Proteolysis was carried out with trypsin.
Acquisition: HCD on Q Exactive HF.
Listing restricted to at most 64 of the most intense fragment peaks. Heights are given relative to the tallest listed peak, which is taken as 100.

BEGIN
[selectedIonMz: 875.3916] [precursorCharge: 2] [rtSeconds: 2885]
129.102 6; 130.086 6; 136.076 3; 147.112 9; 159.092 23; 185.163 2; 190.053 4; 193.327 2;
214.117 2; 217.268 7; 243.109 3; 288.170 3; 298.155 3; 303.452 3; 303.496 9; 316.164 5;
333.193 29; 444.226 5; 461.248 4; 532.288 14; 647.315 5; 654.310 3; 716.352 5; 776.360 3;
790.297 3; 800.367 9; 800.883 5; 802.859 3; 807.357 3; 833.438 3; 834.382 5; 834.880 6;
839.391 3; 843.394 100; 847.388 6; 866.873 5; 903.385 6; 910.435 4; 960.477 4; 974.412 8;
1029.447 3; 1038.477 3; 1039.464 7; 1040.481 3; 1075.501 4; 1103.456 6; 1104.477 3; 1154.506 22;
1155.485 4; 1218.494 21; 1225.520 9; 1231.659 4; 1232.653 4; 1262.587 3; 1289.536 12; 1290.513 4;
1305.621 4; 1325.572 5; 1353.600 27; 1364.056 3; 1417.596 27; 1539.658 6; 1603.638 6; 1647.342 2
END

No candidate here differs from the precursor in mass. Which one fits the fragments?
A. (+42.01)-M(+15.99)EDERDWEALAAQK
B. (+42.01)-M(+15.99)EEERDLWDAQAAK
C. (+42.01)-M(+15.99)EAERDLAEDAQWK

C ((+42.01)-M(+15.99)EAERDLAEDAQWK). Matched b and y ion counts: 4 for A, 4 for B and 19 for C.

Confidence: 99%
Labelled peaks: 843.394 is precursor-CH4SO^2+; 333.193 is y2; 1417.596 is b12; 159.092 is W immonium; 1218.494 is b10; 532.288 is y4; 1289.536 is b11; 147.112 is y1; 974.412 is b8; 1039.464 is b9-CH4SO; 1103.456 is b9; 129.102 is y1-H2O; 130.086 is y1-NH3; 903.385 is b7; 1603.638 is b13; 847.388 is y7; 866.873 is precursor-NH3^2+; 716.352 is y12^2+; 316.164 is y2-NH3; 444.226 is y3-NH3; 647.315 is y5; 190.053 is b1; 960.477 is y8; 1075.501 is y9; 461.248 is y3; 839.391 is b7-CH4SO; 776.360 is y6; 790.297 is b6